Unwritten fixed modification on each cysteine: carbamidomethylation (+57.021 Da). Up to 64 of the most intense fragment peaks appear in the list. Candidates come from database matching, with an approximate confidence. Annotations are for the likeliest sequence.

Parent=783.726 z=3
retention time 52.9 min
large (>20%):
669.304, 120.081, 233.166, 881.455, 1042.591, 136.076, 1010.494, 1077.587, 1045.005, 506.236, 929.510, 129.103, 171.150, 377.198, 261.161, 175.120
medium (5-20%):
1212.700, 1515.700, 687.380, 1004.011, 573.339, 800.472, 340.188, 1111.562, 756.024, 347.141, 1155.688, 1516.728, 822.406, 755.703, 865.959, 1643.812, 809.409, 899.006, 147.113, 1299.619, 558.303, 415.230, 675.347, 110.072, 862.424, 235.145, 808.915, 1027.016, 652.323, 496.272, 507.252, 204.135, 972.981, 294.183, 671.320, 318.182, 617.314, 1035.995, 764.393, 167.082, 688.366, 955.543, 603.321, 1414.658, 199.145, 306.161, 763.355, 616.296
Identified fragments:
* 175.120 = y(1) +R
* 306.161 = y(2) +M
* 377.198 = y(3) +A
* 506.236 = y(4) +E
* 669.304 = y(5) +Y
* 881.455 = y(7) +VI
* 1010.494 = y(8) +E
* 1111.562 = y(9) +T
* 1299.619 = y(11) +ST
* 1414.658 = y(12) +D
* 1515.700 = y(13) +T
* 1643.812 = y(14) +K
* 822.406 = y(14)++
* 972.981 = y(17)++ +MAV
* 1045.005 = y(19)++ +GS
* 261.161 = b(2) +FL
* 318.182 = b(3) +G
* 1035.995 = y(19)-H2O++
* 233.166 = a(2)
* 347.141 = int. GSMA
* 120.081 = imm(F)
* 136.076 = imm(Y)
Match: FLGSMAVKTDSTTEVIYEAMR
Certainty: almost certain
Runners-up: nothing close
Chemical formula: C102H165N25O34S2 | Calculated mass: 2348.1392 Da | Cleavages seen: 15 of 20 | Source protein: DCC-interacting protein 13-beta (APPL2, Q8NEU8) | Location: 498-518 | Taxon: Homo sapiens | Order not fixed by the main ion series: F1-L2, M5-V7, S11-T12, V15-I16

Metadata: The biological source of the sample is Homo sapiens. Proteins were subjected to digestion with trypsin. Fragmentation | HCD.